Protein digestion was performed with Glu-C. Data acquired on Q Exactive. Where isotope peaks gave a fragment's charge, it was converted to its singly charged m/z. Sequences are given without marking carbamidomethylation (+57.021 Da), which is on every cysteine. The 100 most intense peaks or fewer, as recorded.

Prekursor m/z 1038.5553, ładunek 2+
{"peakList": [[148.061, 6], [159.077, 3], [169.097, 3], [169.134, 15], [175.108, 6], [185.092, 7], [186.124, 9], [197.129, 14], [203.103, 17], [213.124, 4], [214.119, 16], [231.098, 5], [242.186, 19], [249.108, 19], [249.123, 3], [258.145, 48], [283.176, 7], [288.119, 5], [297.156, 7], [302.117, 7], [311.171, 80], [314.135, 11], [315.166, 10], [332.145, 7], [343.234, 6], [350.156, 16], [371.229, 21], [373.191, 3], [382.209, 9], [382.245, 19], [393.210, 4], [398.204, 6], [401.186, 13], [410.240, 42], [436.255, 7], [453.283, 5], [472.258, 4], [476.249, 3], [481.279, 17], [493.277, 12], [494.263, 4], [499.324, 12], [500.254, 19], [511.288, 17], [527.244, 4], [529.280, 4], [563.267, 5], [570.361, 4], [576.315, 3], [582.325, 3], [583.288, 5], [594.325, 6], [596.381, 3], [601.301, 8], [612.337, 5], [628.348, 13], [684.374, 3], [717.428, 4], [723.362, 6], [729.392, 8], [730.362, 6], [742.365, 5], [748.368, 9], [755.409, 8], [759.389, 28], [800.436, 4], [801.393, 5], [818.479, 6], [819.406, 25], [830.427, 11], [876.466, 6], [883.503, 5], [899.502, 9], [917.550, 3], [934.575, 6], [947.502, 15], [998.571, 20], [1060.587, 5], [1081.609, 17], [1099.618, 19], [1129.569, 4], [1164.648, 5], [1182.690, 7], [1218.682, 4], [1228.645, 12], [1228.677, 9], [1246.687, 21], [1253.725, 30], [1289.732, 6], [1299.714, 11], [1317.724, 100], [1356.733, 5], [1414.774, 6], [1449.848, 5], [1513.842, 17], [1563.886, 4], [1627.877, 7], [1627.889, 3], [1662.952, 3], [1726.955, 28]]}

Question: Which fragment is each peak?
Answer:
148.061: y1+ +E
249.108: y2+ +T
350.156: y3+ +T
563.267: y5+ +NV
759.389: y7+ +PV
830.427: y8+ +A
159.077: b2+ +TG
258.145: b3+ +V
371.229: b4+ +L
499.324: b5+ +K
596.381: b6+ +P
800.436: b8+ +GM(ox)
899.502: b9+ +V
998.571: b10+ +V
1099.618: b11+ +T
1246.687: b12+ +F
1317.724: b13+ +A
1414.774: b14+ +P
1513.842: b15+ +V
1627.889: b16+ +N
1726.955: b17+ +V
231.098: y2-H2O+
332.145: y3-H2O+
742.365: y7-NH3+
934.575: b10-CH4SO+
1081.609: b11-H2O+
1182.690: b12-CH4SO+
1228.677: b12-H2O+
1253.725: b13-CH4SO+
1299.714: b13-H2O+
1449.848: b15-CH4SO+
1563.886: b16-CH4SO+
1662.952: b17-CH4SO+
343.234: a4+
1289.732: a13+
283.176: int KPG
297.156: int NVT-H2O
302.117: int PGM(ox)
311.171: int PVN
315.166: int NVT
382.209: int APVN
401.186: int PGM(ox)V
410.240: int PVNV
500.254: int PGM(ox)VV
511.288: int PVNVT
601.301: int PGM(ox)VVT
612.337: int PVNVTT

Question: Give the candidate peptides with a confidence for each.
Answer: TGVLKPGM(ox)VVTFAPVNVTTE
Probability: 99%
Lower-ranked matches: none in contention

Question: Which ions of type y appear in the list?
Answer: y1, y2, y3, y5, y7 and y8.

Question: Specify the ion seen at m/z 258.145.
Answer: The signal at m/z 258.145 corresponds to b3+, namely the first 3 residues (TGV), charge 1+.

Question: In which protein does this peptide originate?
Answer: Elongation factor 1-alpha 1 (EEF1A1, P68104), residues 269 to 288 (shared; other genes: 1).

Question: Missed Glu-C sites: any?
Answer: No, none.